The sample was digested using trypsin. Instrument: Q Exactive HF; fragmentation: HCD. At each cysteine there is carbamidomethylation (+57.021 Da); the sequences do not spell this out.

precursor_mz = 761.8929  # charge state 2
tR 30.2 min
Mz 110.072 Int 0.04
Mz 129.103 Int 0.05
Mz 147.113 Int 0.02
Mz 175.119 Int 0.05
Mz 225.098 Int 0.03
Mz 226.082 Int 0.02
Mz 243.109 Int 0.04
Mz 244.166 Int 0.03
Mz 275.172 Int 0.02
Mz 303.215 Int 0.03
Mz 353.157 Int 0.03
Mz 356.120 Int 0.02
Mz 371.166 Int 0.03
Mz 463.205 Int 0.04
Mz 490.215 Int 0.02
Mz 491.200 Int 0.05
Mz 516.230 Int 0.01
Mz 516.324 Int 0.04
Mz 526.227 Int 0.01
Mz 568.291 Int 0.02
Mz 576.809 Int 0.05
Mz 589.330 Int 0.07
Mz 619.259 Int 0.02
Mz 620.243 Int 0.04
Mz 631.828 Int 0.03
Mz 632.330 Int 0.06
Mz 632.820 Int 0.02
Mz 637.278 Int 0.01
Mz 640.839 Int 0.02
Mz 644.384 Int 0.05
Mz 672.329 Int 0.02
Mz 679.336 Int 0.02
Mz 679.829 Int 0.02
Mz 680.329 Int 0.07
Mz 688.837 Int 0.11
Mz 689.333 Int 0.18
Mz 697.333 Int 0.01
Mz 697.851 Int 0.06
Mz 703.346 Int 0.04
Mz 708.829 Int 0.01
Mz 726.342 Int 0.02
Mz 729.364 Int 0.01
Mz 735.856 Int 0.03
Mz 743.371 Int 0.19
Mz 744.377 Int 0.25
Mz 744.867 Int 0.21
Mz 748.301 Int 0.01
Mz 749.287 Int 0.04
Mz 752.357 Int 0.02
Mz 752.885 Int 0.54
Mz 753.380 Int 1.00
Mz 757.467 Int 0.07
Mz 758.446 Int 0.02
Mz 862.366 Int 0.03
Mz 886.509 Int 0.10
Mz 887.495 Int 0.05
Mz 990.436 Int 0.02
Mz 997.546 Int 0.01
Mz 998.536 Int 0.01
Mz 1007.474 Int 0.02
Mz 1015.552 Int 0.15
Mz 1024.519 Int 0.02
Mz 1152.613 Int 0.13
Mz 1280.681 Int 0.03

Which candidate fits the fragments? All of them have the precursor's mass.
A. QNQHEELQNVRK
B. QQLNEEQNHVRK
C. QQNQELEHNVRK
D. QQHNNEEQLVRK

Select A (QNQHEELQNVRK). b and y ion matches: 14 for A, 4 for B, 8 for C and 5 for D.

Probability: 99%
Ions assigned: y1 at 147.113, y2 at 303.215, y4 at 516.324, y5 at 644.384, y6 at 757.467, y7 at 886.509, y8 at 1015.552, y9 at 1152.613, y9^2 at 576.809, y10 at 1280.681, y10^2 at 640.839, b2 at 243.109, b3 at 371.166, b11^2 at 688.837, y1-H2O at 129.103, y8-H2O at 997.546, y8-NH3 at 998.536, y9-NH3^2 at 568.291, y10-H2O^2 at 631.828, y10-NH3^2 at 632.330, b2-H2O at 225.098, b2-NH3 at 226.082, b3-H2O at 353.157, b4-H2O at 490.215, b4-NH3 at 491.200, b5-H2O at 619.259, b5-NH3 at 620.243, b6-H2O at 748.301, b6-NH3 at 749.287, b7-NH3 at 862.366, b8-NH3 at 990.436, b11-H2O^2 at 679.829, b11-NH3^2 at 680.329, p-H2O^2 at 752.885, p-NH3^2 at 753.380, imm. H at 110.072, b11^2 M+1 at 689.333